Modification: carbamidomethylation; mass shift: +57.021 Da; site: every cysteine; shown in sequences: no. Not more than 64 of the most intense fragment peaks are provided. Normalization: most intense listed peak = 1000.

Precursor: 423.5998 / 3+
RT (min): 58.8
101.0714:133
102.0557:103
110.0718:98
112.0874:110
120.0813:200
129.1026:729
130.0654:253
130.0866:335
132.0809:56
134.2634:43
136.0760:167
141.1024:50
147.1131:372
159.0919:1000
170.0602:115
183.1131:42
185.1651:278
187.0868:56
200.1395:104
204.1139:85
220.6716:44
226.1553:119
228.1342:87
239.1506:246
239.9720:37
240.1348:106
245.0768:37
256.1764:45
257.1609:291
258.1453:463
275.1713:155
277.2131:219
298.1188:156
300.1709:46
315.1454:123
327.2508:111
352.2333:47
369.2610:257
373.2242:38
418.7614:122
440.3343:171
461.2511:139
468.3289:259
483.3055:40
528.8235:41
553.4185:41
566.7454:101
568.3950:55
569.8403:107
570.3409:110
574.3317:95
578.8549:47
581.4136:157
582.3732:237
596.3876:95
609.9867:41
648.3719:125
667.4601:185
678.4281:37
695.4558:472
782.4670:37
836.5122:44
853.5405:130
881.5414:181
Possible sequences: {"IVRVLNLWQK": "confident, 99%"}
Mods: none
Share of listed intensity explained: 65%
Bonds covered: 8 of 9
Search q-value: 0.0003
Order taken from the database: I1-V2
What each peak is: immonium Q = 101.0714, immonium R-NH3 = 112.0874, y1-H2O = 129.1026, y1-NH3 = 130.0866, y1 = 147.1131, immonium W = 159.0919, a2 = 185.1651, int LN-CO = 200.1395, b4-NH3^2 = 226.1553, int LN = 228.1342, int VR = 256.1764, y2-H2O = 257.1609, y2-NH3 = 258.1453, y2 = 275.1713, int LW = 300.1709, int WQ = 315.1454, b3-NH3 = 352.2333, b3 = 369.2610, a4 = 440.3343, y3 = 461.2511, b4 = 468.3289, int RVLN = 483.3055, y8^2 = 528.8235, a5 = 553.4185, y9-NH3^2 = 569.8403, y9-NH3^2 iso1 = 570.3409, y4 = 574.3317, b5 = 581.4136, a6 = 667.4601, b6-NH3 = 678.4281, b6 = 695.4558

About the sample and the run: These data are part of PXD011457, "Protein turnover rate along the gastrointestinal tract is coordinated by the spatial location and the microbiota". The sample comes from Mus musculus. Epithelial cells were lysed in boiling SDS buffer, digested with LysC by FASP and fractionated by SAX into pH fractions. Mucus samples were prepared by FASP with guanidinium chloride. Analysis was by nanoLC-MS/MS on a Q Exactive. Sample conditions: fraction: SAX fraction pH 3. Fragmentation method: HCD.